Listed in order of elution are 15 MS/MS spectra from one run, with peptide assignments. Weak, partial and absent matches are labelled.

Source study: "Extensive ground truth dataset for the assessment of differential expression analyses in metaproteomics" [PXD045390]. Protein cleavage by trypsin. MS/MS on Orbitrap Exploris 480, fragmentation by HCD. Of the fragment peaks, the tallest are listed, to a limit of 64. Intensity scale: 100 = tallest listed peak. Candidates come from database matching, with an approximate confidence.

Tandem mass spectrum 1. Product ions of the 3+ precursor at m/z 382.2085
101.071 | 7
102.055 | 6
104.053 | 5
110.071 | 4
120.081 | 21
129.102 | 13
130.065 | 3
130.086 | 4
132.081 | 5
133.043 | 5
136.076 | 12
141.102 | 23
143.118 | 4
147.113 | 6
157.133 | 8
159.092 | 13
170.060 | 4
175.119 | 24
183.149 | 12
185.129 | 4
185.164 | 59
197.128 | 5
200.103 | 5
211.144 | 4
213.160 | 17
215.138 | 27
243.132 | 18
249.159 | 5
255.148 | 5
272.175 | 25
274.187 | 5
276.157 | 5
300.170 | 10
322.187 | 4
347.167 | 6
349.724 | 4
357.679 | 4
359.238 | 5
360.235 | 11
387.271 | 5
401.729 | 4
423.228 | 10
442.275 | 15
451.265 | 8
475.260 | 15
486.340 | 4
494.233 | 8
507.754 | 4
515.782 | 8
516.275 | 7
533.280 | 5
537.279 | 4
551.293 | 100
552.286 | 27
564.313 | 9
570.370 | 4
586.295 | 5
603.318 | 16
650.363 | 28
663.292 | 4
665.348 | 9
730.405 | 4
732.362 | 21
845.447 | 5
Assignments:
101.071: immonium Q
102.055: immonium E
159.092: immonium W
175.119: y(1)+
272.175: a(2)+
300.170: b(2)+
357.679: y(6)-H2O++
360.235: y(3)+
423.228: y(7)++
475.260: y(4)+
507.754: y(8)-NH3++
586.295: y(5)-NH3+
603.318: y(5)+
732.362: y(6)+
845.447: y(7)+
Sequences that fit:
1. IWLEQN(deam)GKR - 0.99

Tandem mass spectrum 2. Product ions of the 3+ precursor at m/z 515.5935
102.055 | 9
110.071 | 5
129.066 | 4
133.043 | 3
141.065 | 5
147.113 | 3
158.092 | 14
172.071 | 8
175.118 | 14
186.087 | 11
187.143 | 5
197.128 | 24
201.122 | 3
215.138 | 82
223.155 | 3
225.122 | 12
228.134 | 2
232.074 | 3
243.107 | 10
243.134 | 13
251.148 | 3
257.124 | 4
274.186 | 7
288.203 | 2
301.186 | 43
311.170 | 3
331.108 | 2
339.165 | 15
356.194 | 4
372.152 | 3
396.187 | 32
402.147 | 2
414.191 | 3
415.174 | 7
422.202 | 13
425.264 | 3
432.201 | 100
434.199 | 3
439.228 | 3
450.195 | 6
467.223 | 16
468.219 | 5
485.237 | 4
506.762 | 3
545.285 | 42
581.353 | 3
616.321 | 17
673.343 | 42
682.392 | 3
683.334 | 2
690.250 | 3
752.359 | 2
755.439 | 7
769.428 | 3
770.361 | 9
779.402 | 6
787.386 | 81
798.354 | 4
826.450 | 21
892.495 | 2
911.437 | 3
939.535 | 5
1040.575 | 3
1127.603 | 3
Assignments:
110.071: immonium H
133.043: immonium C(cam)
158.092: a(2)+
175.118: y(1)+
186.087: b(2)+
257.124: b(3)+
288.203: y(2)+
425.264: y(3)+
581.353: y(5)+
682.392: y(6)+
769.428: y(7)+
826.450: y(8)+
939.535: y(9)+
1040.575: y(10)+
1127.603: y(11)+
Sequences that fit:
1. NAAC(cam)STIGSTGVHLR with an M+1 precursor - 0.90

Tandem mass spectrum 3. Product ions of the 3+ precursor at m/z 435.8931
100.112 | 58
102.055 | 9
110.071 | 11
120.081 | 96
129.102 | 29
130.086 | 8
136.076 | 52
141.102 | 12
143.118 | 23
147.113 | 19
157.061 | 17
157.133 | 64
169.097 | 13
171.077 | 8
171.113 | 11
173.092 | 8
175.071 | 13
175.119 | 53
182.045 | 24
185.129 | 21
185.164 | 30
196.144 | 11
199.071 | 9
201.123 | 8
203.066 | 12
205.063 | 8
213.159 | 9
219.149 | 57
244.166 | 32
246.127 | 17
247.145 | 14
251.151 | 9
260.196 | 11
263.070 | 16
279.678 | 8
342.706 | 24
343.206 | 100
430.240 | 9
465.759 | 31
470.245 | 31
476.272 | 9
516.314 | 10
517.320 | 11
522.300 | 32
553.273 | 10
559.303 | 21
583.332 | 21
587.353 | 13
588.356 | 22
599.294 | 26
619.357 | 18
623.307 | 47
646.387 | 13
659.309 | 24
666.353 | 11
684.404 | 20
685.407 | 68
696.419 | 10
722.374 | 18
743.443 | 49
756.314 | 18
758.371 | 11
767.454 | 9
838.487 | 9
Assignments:
110.071: immonium H
136.076: immonium Y
175.071: a(2)+
175.119: y(1)+
203.066: b(2)+
470.245: y(4)+
583.332: y(5)+
696.419: y(6)+
767.454: y(7)+
838.487: y(8)+
Sequences that fit:
1. SDYTAALIASHR with an M+1 precursor - 0.90

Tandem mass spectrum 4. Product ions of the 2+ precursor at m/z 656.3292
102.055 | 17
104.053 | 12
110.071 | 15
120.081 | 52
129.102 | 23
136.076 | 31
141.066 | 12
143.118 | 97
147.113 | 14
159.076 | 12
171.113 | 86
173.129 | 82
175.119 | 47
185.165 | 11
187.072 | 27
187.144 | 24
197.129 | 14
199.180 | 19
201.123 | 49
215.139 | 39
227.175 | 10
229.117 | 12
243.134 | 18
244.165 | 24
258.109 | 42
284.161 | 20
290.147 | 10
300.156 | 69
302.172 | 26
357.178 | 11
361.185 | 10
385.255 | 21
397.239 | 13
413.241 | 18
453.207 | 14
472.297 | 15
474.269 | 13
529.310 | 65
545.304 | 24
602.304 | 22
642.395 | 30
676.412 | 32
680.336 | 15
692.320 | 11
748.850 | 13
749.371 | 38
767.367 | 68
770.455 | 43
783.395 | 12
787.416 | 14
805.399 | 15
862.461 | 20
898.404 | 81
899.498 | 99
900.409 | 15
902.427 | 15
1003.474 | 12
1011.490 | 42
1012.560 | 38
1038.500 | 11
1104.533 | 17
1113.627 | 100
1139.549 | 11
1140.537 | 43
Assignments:
102.055: immonium E
104.053: immonium M
136.076: immonium Y
143.118: a(2)+
171.113: b(2)+
175.119: y(1)+
290.147: y(2)+
300.156: b(3)+
413.241: b(4)+
453.207: y(3)+
680.336: y(5)+
767.367: y(6)+
898.404: y(7)+
1011.490: y(8)+
1140.537: y(9)+
Sequences that fit:
1. AVEIMSNLYDR with an M+1 precursor - 0.99

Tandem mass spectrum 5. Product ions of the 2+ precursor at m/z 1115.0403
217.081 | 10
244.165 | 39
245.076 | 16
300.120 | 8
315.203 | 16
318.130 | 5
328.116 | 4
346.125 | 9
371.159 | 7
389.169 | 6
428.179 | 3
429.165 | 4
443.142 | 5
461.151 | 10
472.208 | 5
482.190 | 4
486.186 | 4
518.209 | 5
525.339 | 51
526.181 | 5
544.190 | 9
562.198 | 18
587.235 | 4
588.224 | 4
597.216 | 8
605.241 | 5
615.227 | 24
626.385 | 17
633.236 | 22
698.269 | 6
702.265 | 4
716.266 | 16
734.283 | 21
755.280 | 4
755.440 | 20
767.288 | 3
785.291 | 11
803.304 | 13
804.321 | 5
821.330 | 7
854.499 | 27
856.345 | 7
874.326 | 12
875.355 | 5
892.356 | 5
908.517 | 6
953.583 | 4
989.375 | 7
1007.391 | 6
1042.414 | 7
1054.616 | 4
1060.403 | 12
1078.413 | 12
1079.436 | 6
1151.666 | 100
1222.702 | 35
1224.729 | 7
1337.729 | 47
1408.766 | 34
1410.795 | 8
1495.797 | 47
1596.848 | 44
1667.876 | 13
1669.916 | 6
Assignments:
328.116: int EDT-H2O
346.125: int EDT
371.159: b(4)-H2O+
389.169: b(4)+
518.209: b(5)+
605.241: a(6)+
615.227: b(6)-H2O+
633.236: b(6)+
716.266: b(7)-H2O+
734.283: b(7)+
803.304: b(8)-H2O+
821.330: b(8)+
892.356: b(9)+
1337.729: y(13)+
1408.766: y(14)+
1495.797: y(15)+
1596.848: y(16)+
Sequences that fit:
1. DVSSEDTSAVSAGKQTLADAVR + a sodium ion in place of a proton (+21.982 Da) (site open) - 0.40
2. anything else - 0.60

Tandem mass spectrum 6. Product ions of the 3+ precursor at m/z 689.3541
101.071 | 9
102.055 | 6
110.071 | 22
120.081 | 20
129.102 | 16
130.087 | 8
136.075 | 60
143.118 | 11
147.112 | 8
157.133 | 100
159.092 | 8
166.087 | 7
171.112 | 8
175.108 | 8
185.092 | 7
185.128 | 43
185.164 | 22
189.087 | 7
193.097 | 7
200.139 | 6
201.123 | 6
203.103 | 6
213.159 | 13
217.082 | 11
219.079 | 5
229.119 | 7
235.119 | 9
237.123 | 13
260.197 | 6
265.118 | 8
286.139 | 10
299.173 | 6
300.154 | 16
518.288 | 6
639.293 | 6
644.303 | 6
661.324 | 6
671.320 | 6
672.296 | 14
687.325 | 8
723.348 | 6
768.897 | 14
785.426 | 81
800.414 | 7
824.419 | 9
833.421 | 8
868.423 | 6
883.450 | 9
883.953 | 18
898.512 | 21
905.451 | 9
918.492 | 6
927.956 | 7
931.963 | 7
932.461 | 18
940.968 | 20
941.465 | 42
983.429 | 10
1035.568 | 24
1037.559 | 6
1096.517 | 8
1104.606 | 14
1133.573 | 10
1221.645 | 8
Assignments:
101.071: immonium Q
110.071: immonium H
157.133: a(2)+
159.092: immonium W
185.128: b(2)+
189.087: int DT-CO
201.123: int LD-CO
217.082: int DT
229.119: int LD
300.154: b(3)+
518.288: y(9)++
768.897: y(13)++
785.426: y(7)+
824.419: y(14)-NH3++
883.450: y(15)++
883.953: y(15)++ M+1
898.512: y(8)+
931.963: y(16)-H2O++
932.461: y(16)-NH3++
940.968: y(16)++
941.465: y(16)++ M+1
1035.568: y(9)+
1221.645: y(10)+
Sequences that fit:
1. ALDTQSDLWHLPNGQTLR with an M+1 precursor - 0.85
2. anything else - 0.15

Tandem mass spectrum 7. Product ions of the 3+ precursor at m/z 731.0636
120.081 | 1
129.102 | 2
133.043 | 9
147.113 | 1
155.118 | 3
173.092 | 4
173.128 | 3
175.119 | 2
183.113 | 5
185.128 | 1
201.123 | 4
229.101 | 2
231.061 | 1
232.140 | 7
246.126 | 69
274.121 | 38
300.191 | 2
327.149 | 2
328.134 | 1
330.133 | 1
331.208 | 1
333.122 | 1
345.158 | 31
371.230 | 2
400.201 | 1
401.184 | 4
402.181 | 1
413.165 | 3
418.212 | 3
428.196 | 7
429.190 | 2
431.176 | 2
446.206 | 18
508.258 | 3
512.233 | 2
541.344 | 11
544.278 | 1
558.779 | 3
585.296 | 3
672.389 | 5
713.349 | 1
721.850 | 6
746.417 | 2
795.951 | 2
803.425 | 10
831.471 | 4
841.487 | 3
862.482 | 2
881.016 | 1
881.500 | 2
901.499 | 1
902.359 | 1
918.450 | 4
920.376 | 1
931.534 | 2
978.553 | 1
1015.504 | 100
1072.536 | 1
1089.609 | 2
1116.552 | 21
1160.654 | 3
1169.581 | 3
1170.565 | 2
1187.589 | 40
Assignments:
129.102: y(1)-H2O+
147.113: y(1)+
231.061: b(2)+
330.133: b(3)+
413.165: b(4)-H2O+
431.176: b(4)+
512.233: b(5)-H2O+
746.417: y(14)++
795.951: y(15)++
831.471: y(16)++
841.487: y(8)+
881.016: y(17)++
931.534: y(18)++
978.553: y(9)+
Sequences that fit:
1. DDVTVAVTAIVEHPALDAARK - 0.90

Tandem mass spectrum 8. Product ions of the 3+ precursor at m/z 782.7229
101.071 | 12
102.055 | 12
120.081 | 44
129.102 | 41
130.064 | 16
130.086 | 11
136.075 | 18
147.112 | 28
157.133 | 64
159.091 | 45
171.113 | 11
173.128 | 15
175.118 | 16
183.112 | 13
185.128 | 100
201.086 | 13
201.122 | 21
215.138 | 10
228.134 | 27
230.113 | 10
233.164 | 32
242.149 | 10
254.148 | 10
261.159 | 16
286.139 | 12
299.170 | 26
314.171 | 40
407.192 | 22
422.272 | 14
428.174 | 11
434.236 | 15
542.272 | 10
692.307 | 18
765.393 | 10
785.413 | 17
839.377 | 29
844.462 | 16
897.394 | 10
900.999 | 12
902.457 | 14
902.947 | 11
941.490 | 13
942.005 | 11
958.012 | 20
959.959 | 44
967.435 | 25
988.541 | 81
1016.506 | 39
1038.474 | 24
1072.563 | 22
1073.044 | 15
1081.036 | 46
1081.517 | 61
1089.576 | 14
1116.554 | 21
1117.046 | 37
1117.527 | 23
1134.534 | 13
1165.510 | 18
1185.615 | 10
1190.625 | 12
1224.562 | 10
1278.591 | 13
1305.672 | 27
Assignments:
102.055: immonium E
120.081: immonium F
129.102: y(1)-H2O+
130.086: y(1)-NH3+
136.075: immonium Y
147.112: y(1)+
157.133: a(2)+
185.128: b(2)+
314.171: b(3)+
422.272: y(3)+
542.272: b(5)+
785.413: y(6)+
902.457: y(14)++
959.959: y(15)++
1016.506: y(16)++
1081.036: y(17)++
1116.554: y(18)++
Sequences that fit:
1. LAELDELVRENYDTFDFKK with an M+1 precursor - 0.90

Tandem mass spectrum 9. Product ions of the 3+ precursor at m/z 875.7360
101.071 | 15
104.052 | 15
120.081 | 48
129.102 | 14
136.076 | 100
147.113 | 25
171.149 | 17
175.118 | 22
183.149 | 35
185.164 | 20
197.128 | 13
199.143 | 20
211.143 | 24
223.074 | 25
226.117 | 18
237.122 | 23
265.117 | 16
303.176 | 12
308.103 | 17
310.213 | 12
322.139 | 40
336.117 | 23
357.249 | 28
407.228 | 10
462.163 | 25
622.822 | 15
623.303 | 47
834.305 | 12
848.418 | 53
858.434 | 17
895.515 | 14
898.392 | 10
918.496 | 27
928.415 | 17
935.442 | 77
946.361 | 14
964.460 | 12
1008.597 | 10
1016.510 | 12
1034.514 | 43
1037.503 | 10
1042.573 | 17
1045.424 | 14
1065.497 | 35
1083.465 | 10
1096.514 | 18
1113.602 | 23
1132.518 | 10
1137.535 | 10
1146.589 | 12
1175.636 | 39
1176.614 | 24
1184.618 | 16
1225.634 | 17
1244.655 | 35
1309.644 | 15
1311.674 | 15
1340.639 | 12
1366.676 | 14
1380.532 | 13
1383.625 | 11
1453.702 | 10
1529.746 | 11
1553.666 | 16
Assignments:
101.071: immonium Q
120.081: immonium F
129.102: y(1)-H2O+
136.076: immonium Y
147.113: y(1)+
308.103: b(2)+
310.213: int PLV
336.117: int YGD
622.822: y(11)++
623.303: y(5)+
848.418: y(7)+
935.442: y(8)+
946.361: b(8)+
1016.510: y(9)-H2O+
1034.514: y(9)+
1045.424: b(9)+
1244.655: y(11)+
1380.532: b(12)+
Sequences that fit:
1. FC(cam)FTSSSEVYGDPLVSPQPESYK with an M+1 precursor - 0.90

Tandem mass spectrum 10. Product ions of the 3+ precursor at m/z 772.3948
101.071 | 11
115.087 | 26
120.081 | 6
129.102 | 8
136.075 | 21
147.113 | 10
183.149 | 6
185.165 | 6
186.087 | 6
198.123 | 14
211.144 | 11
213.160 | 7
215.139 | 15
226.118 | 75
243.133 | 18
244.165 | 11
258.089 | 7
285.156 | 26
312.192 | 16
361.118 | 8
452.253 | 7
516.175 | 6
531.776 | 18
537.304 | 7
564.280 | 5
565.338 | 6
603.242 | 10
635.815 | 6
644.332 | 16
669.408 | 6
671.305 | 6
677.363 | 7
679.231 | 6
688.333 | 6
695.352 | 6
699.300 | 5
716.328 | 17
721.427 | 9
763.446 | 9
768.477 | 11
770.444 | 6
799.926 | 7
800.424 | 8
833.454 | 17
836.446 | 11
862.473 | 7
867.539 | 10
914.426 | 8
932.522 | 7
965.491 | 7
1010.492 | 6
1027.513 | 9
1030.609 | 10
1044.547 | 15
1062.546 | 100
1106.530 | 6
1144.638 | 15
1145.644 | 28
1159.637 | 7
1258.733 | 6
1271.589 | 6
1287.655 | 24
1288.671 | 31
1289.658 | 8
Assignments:
101.071: immonium Q
129.102: y(1)-H2O+
136.075: immonium Y
147.113: y(1)+
183.149: int LP-CO
185.165: int VL-CO
198.123: int PQ-CO
211.144: int LP
213.160: int VL
215.139: a(2)+
226.118: int PQ
243.133: b(2)+
312.192: int PLT
361.118: int MND
452.253: y(4)+
531.776: y(10)++
537.304: int PLTPQ
565.338: y(5)+
603.242: b(5)+
635.815: y(12)-NH3++
644.332: y(12)++
688.333: a(6)+
699.300: b(6)-NH3+
716.328: b(6)+
721.427: y(7)+
799.926: y(15)++
800.424: y(15)++ M+1
836.446: y(8)+
965.491: y(9)+
1010.492: b(9)-NH3+
1027.513: b(9)+
1062.546: y(10)+
1287.655: y(12)+
Sequences that fit:
1. LEMNDLPLTPQPEDGVLYAAK with an M+1 precursor - 0.90
2. LEMNDLPLTPQPDEGVLYAAK with an M+1 precursor - 0.05
Different peptides fit this precursor.

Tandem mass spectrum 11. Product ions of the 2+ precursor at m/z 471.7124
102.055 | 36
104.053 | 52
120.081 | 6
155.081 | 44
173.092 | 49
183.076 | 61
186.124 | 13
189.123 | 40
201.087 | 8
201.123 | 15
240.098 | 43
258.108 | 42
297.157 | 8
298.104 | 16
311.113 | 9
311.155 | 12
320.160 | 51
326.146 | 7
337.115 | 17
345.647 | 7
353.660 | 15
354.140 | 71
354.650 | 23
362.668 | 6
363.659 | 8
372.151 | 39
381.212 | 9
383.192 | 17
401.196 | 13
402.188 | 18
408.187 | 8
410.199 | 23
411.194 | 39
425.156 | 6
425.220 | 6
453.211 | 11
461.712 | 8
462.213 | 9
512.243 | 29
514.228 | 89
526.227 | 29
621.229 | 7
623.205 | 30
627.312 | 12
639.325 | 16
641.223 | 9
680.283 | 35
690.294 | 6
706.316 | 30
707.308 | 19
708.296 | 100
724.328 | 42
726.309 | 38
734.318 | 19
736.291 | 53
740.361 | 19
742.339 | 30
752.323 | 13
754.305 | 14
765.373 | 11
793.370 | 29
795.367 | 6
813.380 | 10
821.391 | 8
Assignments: no ion series assigned
Sequences that fit: no reliable match

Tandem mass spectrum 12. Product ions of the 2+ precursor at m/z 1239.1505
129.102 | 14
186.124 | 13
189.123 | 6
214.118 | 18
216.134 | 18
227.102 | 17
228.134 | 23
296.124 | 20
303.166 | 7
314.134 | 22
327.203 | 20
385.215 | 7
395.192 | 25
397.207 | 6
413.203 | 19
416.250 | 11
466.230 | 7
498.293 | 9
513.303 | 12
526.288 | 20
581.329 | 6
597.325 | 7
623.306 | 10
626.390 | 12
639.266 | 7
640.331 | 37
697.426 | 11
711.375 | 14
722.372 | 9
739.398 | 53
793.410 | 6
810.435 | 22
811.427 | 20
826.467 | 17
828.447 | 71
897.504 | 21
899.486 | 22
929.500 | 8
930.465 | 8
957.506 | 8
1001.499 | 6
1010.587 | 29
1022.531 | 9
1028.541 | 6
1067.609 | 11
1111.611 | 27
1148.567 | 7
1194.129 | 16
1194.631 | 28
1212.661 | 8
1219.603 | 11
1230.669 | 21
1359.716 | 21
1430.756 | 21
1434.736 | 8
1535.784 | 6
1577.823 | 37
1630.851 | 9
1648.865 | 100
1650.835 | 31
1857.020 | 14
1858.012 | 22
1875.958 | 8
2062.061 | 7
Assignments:
186.124: int NV-CO
189.123: y(2)+
214.118: int NV
216.134: int SK
227.102: int PE
228.134: int LN
296.124: int PES-H2O
303.166: y(3)+
314.134: int PES
327.203: int VLN
397.207: int PVAE
413.203: int PESV
416.250: y(4)+
498.293: y(5)-NH3+
526.288: int PESVL
581.329: int PVAEAL
626.390: b(6)+
640.331: int PESVLN
697.426: b(7)+
810.435: y(8)-H2O+
811.427: y(8)-NH3+
826.467: b(8)+
828.447: y(8)+
897.504: b(9)+
899.486: y(9)+
1010.587: b(10)+
1028.541: y(10)-H2O+
1067.609: b(11)+
1194.129: b(23)++
1194.631: b(23)++ M+1
1212.661: b(12)-H2O+
1230.669: b(12)+
1359.716: b(13)+
1430.756: b(14)+
1577.823: b(15)+
1630.851: b(16)-H2O+
1648.865: b(16)+
1650.835: y(16)+
Sequences that fit:
1. ITSKPVAEALGYEAFAPESVLNVA with an M+1 precursor - 0.99

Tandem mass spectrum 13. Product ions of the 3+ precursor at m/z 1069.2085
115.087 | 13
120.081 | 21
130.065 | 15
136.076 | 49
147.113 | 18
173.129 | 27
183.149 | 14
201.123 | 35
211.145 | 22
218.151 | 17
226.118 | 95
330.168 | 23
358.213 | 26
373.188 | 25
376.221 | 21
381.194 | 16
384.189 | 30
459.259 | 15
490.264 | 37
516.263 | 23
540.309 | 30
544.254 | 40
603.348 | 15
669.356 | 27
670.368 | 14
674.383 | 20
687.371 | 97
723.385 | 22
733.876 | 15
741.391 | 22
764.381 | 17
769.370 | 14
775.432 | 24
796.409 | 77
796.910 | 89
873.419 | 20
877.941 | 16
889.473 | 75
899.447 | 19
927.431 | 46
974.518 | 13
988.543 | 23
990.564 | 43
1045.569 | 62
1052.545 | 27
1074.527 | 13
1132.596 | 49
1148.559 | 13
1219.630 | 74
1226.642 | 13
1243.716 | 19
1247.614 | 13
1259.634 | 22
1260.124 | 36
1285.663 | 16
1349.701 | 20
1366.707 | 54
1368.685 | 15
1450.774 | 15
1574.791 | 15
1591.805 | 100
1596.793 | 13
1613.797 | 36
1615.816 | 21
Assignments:
120.081: immonium F
136.076: immonium Y
147.113: y(1)+
173.129: a(2)+
183.149: int PL-CO
201.123: b(2)+
211.145: int PL
218.151: y(2)+
226.118: int PQ
330.168: b(3)+
358.213: y(4)-H2O+
373.188: int FPQ
376.221: y(4)+
381.194: int PPW
384.189: int PQGT
490.264: y(5)+
540.309: b(5)+
544.254: int PPWY
603.348: y(6)+
669.356: b(6)-H2O+
674.383: y(7)+
687.371: b(6)+
769.370: int PPWYPQ
775.432: y(8)+
796.409: y(16)++
796.910: y(16)++ M+1
877.941: y(17)++
889.473: y(9)+
988.543: y(10)+
1045.569: y(11)+
1052.545: b(10)-H2O+
1132.596: y(12)+
1219.630: y(13)+
1259.634: y(24)++
1366.707: y(14)+
1574.791: y(16)-NH3+
1591.805: y(16)+
1596.793: b(14)-NH3+
1613.797: b(14)+
Sequences that fit:
1. TVEPLFPQGTPPWYPQFSSGVNTAINSAAK with an M+1 precursor - 0.99

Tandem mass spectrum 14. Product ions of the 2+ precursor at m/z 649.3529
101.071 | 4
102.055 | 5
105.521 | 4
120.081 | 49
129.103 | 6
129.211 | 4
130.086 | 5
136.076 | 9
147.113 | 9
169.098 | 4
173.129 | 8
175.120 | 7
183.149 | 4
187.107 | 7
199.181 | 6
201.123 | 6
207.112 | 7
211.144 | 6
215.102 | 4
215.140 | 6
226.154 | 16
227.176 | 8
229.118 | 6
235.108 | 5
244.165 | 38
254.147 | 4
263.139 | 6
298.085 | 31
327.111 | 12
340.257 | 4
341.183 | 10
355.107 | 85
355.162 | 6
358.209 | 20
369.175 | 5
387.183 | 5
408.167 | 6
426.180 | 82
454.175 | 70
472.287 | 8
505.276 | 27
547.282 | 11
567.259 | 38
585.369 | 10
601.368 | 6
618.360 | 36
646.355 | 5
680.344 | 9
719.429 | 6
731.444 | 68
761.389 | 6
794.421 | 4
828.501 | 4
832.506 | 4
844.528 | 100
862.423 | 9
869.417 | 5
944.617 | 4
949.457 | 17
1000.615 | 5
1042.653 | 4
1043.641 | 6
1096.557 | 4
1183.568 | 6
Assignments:
120.081: immonium F
129.103: y(1)-H2O+
130.086: y(1)-NH3+
147.113: y(1)+
199.181: int LL-CO
226.154: y(2)-H2O+
227.176: int LL
244.165: y(2)+
254.147: int PGV
298.085: b(3)+
327.111: a(4)+
340.257: int LLI
341.183: y(3)-NH3+
355.107: b(4)+
358.209: y(3)+
426.180: a(5)+
454.175: b(5)+
505.276: y(4)+
567.259: b(6)+
618.360: y(5)+
680.344: b(7)+
731.444: y(6)+
844.528: y(7)+
1000.615: y(9)+
Sequences that fit:
1. C(pyrocam)GPGVLLIFNPK - 0.70
2. anything else - 0.30

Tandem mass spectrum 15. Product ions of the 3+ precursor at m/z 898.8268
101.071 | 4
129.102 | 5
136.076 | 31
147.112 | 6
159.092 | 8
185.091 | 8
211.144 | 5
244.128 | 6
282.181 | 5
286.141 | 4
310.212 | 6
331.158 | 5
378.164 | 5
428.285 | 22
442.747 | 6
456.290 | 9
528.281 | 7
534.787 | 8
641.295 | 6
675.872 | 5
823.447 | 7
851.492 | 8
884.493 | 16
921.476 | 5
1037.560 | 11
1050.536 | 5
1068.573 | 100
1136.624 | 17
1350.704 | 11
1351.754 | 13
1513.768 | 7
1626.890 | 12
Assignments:
101.071: immonium Q
129.102: y(1)-H2O+
136.076: immonium Y
147.112: y(1)+
185.091: int PS
211.144: int PL
244.128: b(2)+
282.181: int IPA
286.141: int DAV
378.164: int VDY
428.285: y(4)+
442.747: y(8)++
528.281: b(5)+
534.787: y(10)++
641.295: int PSPMDI
675.872: b(13)++
851.492: b(8)+
884.493: y(8)+
1037.560: b(10)+
1068.573: y(10)+
1136.624: b(11)+
1350.704: b(13)+
1513.768: b(14)+
1626.890: b(15)+
Sequences that fit:
1. N(deam)KGVQPLLDAVVDYLPSPMDIPAIK - 0.90